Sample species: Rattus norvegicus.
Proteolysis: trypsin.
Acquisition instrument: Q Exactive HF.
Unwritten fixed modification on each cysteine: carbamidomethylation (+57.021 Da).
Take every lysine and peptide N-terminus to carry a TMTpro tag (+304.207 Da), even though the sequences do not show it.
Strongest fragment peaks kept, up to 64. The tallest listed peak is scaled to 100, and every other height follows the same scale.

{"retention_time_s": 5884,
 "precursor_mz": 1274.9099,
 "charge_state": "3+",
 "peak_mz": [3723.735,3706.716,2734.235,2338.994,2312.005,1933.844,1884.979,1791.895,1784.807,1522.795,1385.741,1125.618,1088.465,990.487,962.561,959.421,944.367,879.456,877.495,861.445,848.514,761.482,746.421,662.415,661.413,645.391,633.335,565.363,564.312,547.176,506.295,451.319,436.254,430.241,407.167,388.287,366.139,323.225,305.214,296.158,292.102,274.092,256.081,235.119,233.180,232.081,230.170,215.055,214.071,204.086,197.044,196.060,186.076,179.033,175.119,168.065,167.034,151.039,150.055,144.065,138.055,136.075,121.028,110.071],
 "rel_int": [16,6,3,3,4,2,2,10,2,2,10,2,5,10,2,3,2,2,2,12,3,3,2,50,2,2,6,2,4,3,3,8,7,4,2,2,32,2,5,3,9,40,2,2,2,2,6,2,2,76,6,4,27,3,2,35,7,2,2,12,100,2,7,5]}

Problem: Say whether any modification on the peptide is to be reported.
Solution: Yes. Modification list: phosphorylation on S3.

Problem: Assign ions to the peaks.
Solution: 662.42 -> y3 | 861.45 -> b5-H3PO4 | 1791.90 -> y13 | 990.49 -> b6-H3PO4 | 1385.74 -> y9 | 451.32 -> y1 | 436.25 -> b1 | 633.34 -> b3-H3PO4 | 110.07 -> imm(H) | 305.21 -> tag ion | 1088.47 -> b6 | 564.31 -> b2 | 761.48 -> y4 | 848.51 -> y5 | 959.42 -> b5 | 1933.84 -> b14-H3PO4 | 565.36 -> y2 | 962.56 -> y6 | 407.17 -> int. GPDH | 1125.62 -> y7 | 136.08 -> imm(Y) | 746.42 -> b4-H3PO4 | 645.39 -> y3-NH3 | 1522.80 -> y10

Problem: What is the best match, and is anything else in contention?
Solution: MQS(+79.97)LDEPWTEEEGDGPDHPYYNSVPNK
Conf.: 0.99
Other candidates: none in contention